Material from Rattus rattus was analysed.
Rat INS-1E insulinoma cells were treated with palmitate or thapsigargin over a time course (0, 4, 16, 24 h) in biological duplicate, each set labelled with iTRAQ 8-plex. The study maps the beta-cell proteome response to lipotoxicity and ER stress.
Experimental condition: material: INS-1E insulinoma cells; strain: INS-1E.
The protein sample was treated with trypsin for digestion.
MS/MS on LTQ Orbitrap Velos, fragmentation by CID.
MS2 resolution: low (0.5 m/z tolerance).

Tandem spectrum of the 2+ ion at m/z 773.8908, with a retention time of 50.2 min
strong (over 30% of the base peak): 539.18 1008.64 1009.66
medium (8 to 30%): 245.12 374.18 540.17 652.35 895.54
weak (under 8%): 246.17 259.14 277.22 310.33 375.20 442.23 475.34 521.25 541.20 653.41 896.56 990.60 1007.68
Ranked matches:
- [iTRAQ8plex]-AFDSGIIPM[Oxidation]EF [likely, 80%]
Observed mass: 1545.767 Da
Explained peaks: 277.22 [y2-H2O]; 442.23 [y3]; 521.25 [y4-H2O]; 539.18 [y4]; 540.17 [y4 13C]; 652.35 [y5]; 653.41 [y5 13C]; 895.54 [b6]; 896.56 [b6 13C]; 990.60 [b7-H2O]; 1008.64 [b7]; 1009.66 [b7 13C]